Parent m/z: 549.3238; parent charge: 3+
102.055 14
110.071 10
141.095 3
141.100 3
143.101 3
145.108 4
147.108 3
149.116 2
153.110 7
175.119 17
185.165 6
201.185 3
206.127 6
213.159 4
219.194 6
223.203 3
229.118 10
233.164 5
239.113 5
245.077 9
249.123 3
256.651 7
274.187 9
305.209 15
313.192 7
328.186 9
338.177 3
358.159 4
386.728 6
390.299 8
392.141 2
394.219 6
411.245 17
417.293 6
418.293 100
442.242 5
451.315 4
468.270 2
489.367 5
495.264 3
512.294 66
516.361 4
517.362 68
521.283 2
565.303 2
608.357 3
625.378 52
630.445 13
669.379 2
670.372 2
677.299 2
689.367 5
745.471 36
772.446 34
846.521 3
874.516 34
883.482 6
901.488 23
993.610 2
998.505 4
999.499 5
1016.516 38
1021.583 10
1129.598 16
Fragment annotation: y1 +R 175.119; y2 +V 274.187; y3 +H 411.245; y3(2+) 206.127; y4 +T 512.294; y4(2+) 256.651; y5 +L 625.378; y5(2+) 313.192; y6 +F 772.446; y6(2+) 386.728; y7 +E 901.488; y8 +D 1016.516; y9 +L 1129.598; y9(2+) 565.303; b1 +(itraq8)-I 418.293; b2 +V 517.362; b3 +L 630.445; b4 +D 745.471; b5 +E 874.516; b6 +F 1021.583; y3-NH3 394.219; y4-NH3 495.264; y5-NH3 608.357; y7-H2O 883.482; y7-H2O(2+) 442.242; y8-H2O 998.505; y8-NH3 999.499; a1 390.299; a2 489.367; a5 846.521; int. VL-CO 185.165; int. VL 213.159; int. LD 229.118; int. TH 239.113; int. DE 245.077; int. VLD 328.186; int. LDE 358.159; immonium E 102.055; immonium H 110.071
Possible peptides:
1. (itraq8)-IVLDEFLTHVR, probability 99%
Formula: C69[13C]7H124N19[15N]O20
Calculated monoisotopic mass: 1644.9506 Da
Precursor mass error: -0.6 ppm
Backbone bonds with an ion: 10 of 10
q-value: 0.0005
Protein: Uncharacterized protein (PHATRDRAFT_42432, B7FR97)
Position in protein: 354-364
Organism: Phaeodactylum tricornutum
Stretches of unproven order: none

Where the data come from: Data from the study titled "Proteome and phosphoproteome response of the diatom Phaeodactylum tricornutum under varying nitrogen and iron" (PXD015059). Source species: Phaeodactylum tricornutum. Experimental condition: material: cells. The peptides result from digestion with trypsin. MS/MS acquired on LTQ Orbitrap Velos.